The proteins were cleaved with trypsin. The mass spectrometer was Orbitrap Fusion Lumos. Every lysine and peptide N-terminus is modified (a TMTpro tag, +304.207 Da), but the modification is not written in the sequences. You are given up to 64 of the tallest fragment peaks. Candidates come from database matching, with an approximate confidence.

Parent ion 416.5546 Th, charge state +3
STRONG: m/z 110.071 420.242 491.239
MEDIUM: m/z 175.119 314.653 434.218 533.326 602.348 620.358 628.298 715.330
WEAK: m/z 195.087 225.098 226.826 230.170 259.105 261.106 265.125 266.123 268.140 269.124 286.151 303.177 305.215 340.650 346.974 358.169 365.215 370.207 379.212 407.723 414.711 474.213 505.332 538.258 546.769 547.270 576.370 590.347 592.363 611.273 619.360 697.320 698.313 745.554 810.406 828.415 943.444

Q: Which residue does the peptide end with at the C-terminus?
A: Residue: arginine (R).

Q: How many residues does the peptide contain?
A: 8 amino acid residues.

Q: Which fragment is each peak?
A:
175.119	y1 +R
303.177	y2 +Q
434.218	y3 +M
491.239	y4 +G
628.298	y5 +H
314.653	y5(2+)
715.330	y6 +S
358.169	y6(2+)
828.415	y7 +L
414.711	y7(2+)
420.242	b1 +D
533.326	b2 +L
620.358	b3 +S
379.212	b4(2+) +H
407.723	b5(2+) +G
286.151	y2-NH3
474.213	y4-NH3
611.273	y5-NH3
697.320	y6-H2O
810.406	y7-H2O
602.348	b3-H2O
370.207	b4-H2O(2+)
505.332	a2
592.363	a3
195.087	HG internal
225.098	SH internal
110.071	Imm-H
305.215	tag ion

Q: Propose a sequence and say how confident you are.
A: DLSHGMQR [almost certain]

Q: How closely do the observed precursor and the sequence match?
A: theoretical_mz=416.5544; error=+0.5 ppm.

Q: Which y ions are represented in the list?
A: y1, y2, y3, y4, y5, y6 and y7.

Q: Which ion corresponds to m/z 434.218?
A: m/z 434.218 is assigned as y3, that is, the last 3 residues (MQR), charge 1+.